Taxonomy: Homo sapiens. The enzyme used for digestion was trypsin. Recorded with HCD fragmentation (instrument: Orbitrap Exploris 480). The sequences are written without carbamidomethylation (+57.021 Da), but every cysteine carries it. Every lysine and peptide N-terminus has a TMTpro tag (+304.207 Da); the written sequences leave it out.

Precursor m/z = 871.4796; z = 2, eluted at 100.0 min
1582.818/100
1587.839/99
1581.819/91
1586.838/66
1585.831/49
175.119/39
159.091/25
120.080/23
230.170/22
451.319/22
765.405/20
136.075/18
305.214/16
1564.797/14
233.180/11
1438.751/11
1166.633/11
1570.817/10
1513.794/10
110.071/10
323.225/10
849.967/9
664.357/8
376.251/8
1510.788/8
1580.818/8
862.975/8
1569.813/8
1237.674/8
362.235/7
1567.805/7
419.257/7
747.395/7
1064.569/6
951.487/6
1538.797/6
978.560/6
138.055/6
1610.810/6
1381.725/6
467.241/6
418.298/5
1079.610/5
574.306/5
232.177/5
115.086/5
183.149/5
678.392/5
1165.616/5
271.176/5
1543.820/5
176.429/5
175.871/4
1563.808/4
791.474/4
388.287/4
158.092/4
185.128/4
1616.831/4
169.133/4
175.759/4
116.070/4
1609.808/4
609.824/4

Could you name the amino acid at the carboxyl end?
Arginine, written R.

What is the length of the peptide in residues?
14 amino acid residues.

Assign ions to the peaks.
175.119 [y1]; 678.392 [y6]; 791.474 [y7]; 362.235 [b1]; 419.257 [b2]; 664.357 [b5]; 765.405 [b6]; 951.487 [b7]; 1064.569 [b8]; 1165.616 [b9]; 158.092 [y1-NH3]; 271.176 [y2-NH3]; 747.395 [b6-H2O]; 862.975 [p-NH3^2]; 120.080 [Imm-F]; 159.091 [Imm-W]; 305.214 [cleaved tag]

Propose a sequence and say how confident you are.
  GGSASTWLTAFALR (prob. 0.99)

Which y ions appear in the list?
y1, y6 and y7.

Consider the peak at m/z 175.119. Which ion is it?
The identity of the m/z 175.119 peak is y1: the last residue (R), charge 1+.

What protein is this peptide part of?
Complement C5 (C5, P01031), residues 1071 to 1084.

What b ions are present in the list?
b1, b2, b5, b6, b7, b8 and b9.